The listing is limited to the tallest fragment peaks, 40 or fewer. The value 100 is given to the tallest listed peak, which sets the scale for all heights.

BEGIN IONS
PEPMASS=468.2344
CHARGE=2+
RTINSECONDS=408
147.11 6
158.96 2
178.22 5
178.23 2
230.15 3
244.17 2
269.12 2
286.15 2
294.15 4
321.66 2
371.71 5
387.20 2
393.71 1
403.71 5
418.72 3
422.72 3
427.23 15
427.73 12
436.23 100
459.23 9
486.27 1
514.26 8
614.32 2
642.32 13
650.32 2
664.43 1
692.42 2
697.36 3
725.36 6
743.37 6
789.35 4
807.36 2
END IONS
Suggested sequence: ERVEQM(ox)K (99%)
Mods: oxidation on M6
Formula: C37H66N12O14S
Precursor mass error: +0.0 ppm
Matched intensity: 73%
From protein: Inner centromere protein (Incenp, Q9WU62)
Protein positions: 561-567
Observed mass: 934.454 Da
Annotation: y1 at 147.11, y2-CH4SO at 230.15, b2-NH3 at 269.12, b2 at 286.15, y2 at 294.15, b5++ at 321.66, y6-CH4SO++ at 371.71, y6++ at 403.71, precursor-CH4SO++ at 436.23, precursor-H2O++ at 459.23, a4 at 486.27, b4 at 514.26, a5 at 614.32, b5 at 642.32, y5 at 650.32, b6-CH4SO at 725.36, b6 at 789.35

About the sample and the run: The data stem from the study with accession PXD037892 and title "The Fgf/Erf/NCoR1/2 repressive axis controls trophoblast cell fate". Material from Mus musculus was analysed. Experimental condition: strain: TSGFP trophoblast stem cell line; material: trophoblast stem cells; genotype: Tbl1x-3xFlag overexpression; treatment: PD0325901; dose: 3 µM; extract: anti-FLAG co-immunoprecipitation of nuclear extract, on-bead digest; method: Orbitrap Fusion Lumos. The enzyme used for digestion was trypsin. Fragmentation: HCD.